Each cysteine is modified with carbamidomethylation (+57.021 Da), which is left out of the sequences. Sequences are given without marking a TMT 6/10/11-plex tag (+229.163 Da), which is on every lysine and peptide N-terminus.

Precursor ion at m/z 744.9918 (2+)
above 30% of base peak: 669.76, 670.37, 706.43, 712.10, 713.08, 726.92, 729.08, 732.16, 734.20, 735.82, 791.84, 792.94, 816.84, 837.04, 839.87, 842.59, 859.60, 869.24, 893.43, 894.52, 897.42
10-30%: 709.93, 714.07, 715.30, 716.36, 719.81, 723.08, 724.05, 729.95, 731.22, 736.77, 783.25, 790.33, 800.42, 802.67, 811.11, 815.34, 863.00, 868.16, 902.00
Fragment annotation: nothing assigned
Likeliest peptide: not identified
Measured neutral mass: 1487.969 Da

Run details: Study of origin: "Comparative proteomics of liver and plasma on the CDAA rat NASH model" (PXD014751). The sample comes from Rattus norvegicus. Liver homogenised, or plasma depleted of six abundant proteins; SDS denaturation, TCEP/iodoacetamide, acetone precipitation, trypsin/LysC digest, TMT labelling, high-pH reversed-phase fractionation into 8 fractions; nanoLC C18 75 cm, Orbitrap Fusion Lumos SPS-MS3. Conditions of this sample: strain: Han Wistar (RjHan:WI); time: 12 weeks on diet; diet: CDAA and CSAA animals mixed in one TMT plex. The enzyme used for digestion was trypsin. Run on Orbitrap Fusion Lumos, fragmented with CID. MS2 resolution: low (0.5 m/z tolerance).